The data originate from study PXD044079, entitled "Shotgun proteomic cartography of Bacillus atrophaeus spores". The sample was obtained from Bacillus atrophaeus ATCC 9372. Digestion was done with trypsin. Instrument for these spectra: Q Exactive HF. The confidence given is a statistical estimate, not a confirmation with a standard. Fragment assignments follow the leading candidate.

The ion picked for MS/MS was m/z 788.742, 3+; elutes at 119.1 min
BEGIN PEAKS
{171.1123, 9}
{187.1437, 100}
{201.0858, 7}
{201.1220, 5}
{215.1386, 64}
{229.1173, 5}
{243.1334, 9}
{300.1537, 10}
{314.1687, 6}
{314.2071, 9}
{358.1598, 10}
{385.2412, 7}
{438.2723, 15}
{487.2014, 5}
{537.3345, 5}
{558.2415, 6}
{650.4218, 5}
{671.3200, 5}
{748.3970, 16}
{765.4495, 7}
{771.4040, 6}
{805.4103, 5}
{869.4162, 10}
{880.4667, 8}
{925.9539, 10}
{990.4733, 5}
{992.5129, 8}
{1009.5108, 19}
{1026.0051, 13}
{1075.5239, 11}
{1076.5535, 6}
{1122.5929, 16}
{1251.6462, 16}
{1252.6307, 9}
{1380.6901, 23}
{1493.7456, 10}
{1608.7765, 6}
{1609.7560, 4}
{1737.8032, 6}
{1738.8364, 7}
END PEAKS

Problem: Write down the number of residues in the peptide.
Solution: The peptide is 20 residues long.

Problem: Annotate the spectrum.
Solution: 438.2723: y3 +YKK, 537.3345: y4 +V, 650.4218: y5 +L, 765.4495: y6 +D, 880.4667: y7 +D, 1009.5108: y8 +E, 1122.5929: y9 +I, 1251.6462: y10 +E, 1380.6901: y11 +E, 1493.7456: y12 +L, 1608.7765: y13 +D, 1737.8032: y14 +E, 869.4162: y14²⁺, 925.9539: y15²⁺ +I, 990.4733: y16²⁺ +E, 1026.0051: y17²⁺ +A, 1075.5239: y18²⁺ +V, 215.1386: b2 +TL, 314.2071: b3 +V, 385.2412: b4 +A, 992.5129: y8-NH3, 187.1437: a2, 171.1123: internal VA, 201.0858: internal AE, 201.1220: internal DL-CO, 229.1173: internal DL, 243.1334: internal EI, 300.1537: internal VAE, 314.1687: internal AEI, 358.1598: internal IED, 487.2014: internal EIED

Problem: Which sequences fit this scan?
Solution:
1. TLVAEIEDLEEIEDDLVYKK 99%

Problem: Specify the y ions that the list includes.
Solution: y3, y4, y5, y6, y7, y8, y9, y10, y11, y12, y13, y14, y15, y16, y17 and y18.

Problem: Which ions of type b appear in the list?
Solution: b2, b3 and b4.